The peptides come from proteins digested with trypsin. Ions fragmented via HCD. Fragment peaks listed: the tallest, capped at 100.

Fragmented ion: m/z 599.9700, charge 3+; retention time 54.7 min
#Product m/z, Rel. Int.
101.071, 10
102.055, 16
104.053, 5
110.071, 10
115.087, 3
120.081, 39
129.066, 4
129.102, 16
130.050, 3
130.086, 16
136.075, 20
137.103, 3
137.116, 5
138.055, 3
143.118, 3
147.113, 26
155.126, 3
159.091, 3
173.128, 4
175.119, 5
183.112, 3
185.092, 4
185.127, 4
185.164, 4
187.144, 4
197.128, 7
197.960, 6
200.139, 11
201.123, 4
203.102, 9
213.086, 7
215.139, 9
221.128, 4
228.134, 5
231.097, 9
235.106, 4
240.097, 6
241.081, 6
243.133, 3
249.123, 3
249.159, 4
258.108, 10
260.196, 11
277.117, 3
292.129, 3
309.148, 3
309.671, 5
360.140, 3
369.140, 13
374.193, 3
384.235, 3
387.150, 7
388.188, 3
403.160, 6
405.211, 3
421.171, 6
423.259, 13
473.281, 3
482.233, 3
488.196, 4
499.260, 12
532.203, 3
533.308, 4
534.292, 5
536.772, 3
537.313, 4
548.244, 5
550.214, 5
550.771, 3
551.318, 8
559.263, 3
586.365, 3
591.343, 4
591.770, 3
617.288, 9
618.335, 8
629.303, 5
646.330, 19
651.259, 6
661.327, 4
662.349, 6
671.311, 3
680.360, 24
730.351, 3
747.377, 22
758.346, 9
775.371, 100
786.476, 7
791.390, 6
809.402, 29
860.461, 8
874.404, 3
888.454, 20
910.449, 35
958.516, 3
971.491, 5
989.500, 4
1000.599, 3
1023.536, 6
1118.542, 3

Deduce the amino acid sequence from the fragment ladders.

For the precursor at m/z 599.9700 in charge state 3+, the neutral mass is 1796.888 Da.

y-ion series, C-terminus onward, starting at 19.018 (water plus a proton):
y1 147.113: +128.095 = K
y2 260.196: +113.083 = L/I
y3 423.259: +163.063 = Y
y4 551.318: +128.059 = Q
y5 680.360: +129.042 = E
y6 809.402: +129.042 = E
y7 910.449: +101.047 = T
y8 1023.536: +113.087 = L/I
From the final y ion to the full peptide (MH+): 774.36 = a gap of unknown composition

b series, reading in from the N-terminus, initial value a proton (1.007):
b2 228.134: +227.127 = perhaps A + R, or L/I + N, or Q + V (order unknown)
b3 384.235: +156.101 = R
b4 499.260: +115.025 = D
b5 646.330: +147.070 = F
b6 775.371: +129.041 = E
b7 888.454: +113.083 = L/I
b8 989.500: +101.046 = T
b9 1118.542: +129.042 = E

Partial sequence: [gap 227.127]RDFELTEEQYLK. L = Leu or Ile.

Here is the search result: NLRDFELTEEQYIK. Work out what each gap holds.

227.127: NL, 227.127 by calculation
Calculated mass 1796.894 Da; observed 1796.888 Da.

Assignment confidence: 0.99
Peaks accounted for: immonium Q 101.07 | immonium E 102.06 | immonium F 120.08 | y1-H2O 129.10 | y1-NH3 130.09 | immonium Y 136.08 | y1 147.11 | internal LT-CO 187.14 | internal LT-H2O 197.13 | a2 200.14 | internal TE-CO 203.10 | internal TE-H2O 213.09 | internal LT 215.14 | b2 228.13 | internal TE 231.10 | internal EQ-H2O 240.10 | internal EL 243.13 | internal FE-CO 249.12 | internal EQ 258.11 | y2 260.20 | internal FE 277.12 | internal QY 292.13 | internal TEE 360.14 | internal EEQ-H2O 369.14 | b3 384.24 | internal EEQ 387.15 | b6^2+ 388.19 | internal EQY-H2O 403.16 | internal QYI 405.21 | internal EQY 421.17 | y3 423.26 | b4-NH3 482.23 | internal TEEQ 488.20 | b4 499.26 | y4-H2O 533.31 | y4-NH3 534.29 | internal RDFE 548.24 | internal EEQY 550.21 | b9-H2O^2+ 550.77 | y4 551.32 | a5 618.34 | b5-NH3 629.30 | b5 646.33 | y5-H2O 662.35 | y5 680.36 | a6 747.38 | b6-NH3 758.35 | b6 775.37 | y6-H2O 791.39 | y6 809.40 | a7 860.46 | b7 888.45 | y7 910.45 | b8-H2O 971.49 | b8 989.50 | y8 1023.54 | b9 1118.54